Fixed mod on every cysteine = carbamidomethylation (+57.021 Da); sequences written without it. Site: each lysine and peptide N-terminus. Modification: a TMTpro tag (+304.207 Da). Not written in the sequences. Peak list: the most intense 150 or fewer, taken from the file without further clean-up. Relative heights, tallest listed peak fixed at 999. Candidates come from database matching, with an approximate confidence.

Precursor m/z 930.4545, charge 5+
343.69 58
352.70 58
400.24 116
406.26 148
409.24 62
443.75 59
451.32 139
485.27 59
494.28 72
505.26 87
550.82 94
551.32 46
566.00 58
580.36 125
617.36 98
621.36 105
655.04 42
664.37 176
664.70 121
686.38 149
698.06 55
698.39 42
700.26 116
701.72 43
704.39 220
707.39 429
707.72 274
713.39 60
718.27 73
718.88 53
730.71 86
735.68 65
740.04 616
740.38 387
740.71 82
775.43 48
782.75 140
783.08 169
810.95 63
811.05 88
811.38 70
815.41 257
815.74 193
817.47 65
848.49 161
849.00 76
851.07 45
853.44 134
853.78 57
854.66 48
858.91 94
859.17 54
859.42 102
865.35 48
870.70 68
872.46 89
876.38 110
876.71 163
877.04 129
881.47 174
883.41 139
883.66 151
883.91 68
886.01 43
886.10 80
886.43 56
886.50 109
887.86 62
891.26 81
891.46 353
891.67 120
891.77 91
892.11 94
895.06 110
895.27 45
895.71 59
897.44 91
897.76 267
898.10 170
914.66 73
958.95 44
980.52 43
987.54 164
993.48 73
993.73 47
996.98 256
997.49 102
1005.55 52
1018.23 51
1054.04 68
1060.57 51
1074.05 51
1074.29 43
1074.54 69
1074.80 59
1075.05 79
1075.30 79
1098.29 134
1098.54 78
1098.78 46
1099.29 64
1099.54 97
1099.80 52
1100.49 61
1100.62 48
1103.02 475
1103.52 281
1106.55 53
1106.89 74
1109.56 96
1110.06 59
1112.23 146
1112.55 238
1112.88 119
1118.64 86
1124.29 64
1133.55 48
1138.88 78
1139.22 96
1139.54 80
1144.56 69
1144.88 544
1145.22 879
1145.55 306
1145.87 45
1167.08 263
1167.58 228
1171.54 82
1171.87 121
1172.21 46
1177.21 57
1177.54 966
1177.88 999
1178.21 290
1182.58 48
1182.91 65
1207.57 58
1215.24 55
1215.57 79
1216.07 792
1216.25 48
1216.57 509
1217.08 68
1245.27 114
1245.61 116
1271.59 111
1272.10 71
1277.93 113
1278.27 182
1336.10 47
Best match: TPNSISTLPPARRPS[Phospho]EEPEPDY[Phospho]EAIQTLNREDEK - more likely than not, 75%; TPNSISTLPPARRPS[Phospho]EEPEPDYEAIQT[Phospho]LNREDEK - less likely, 5%; TPNSIS[Phospho]TLPPARRPSEEPEPDY[Phospho]EAIQTLNREDEK - less likely, 5%
Too few site-determining ions to place the modification firmly.
Source protein: Phosphoprotein associated with glycosphingolipid-enriched microdomains 1 (Pag1, Q3U1F9) | Position in protein: 365-398 | Species: Mus musculus | Neutral mass: 4647.236 Da
Peak annotations (top candidate): 406.26 [b1] | 451.32 [y1] | 566.00 [b13(3+)] | 580.36 [y2] | 617.36 [b3] | 686.38 [b4-18] | 704.39 [b4] | 718.88 [y9(2+)] | 735.68 [y15(3+)] | 740.04 [b17(3+)] | 740.38 [b17(3+) 13C] | 740.71 [b17(3+) 13C2] | 775.43 [y10(2+)] | 810.95 [y11(2+)] | 811.05 [y17(3+)] | 811.38 [y17(3+) 13C] | 815.41 [b19(3+)] | 815.74 [b19(3+) 13C] | 817.47 [b5] | 848.49 [b13(2+)] | 849.00 [b13(2+) 13C] | 886.10 [b21(3+)] | 987.54 [b7-18] | 996.98 [y13(2+)] | 997.49 [y13(2+) 13C] | 1005.55 [b7] | 1060.57 [b17-98(2+)] | 1100.62 [b8-18] | 1103.02 [y15(2+)] | 1103.52 [y15(2+) 13C] | 1109.56 [b17(2+)] | 1110.06 [b17(2+) 13C] | 1118.64 [b8] | 1177.54 [y26(3+)] | 1177.88 [y26(3+) 13C] | 1178.21 [y26(3+) 13C2] | 1207.57 [y17-17(2+)] | 1215.24 [y27(3+)] | 1215.57 [y27(3+) 13C] | 1216.07 [y17(2+)] | 1216.57 [y17(2+) 13C] | 1217.08 [y17(2+) 13C2] | 1271.59 [y18-18(2+)] | 1272.10 [y18-18(2+) 13C] | 1277.93 [y29(3+)] | 1278.27 [y29(3+) 13C] | 1336.10 [y19-18(2+)]

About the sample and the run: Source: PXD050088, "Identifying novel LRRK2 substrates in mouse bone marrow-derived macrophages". The sample analysed here came from Mus musculus. The sample: material: bone marrow-derived macrophages. Proteolytic enzyme: trypsin. Instrument: Orbitrap Eclipse, CID.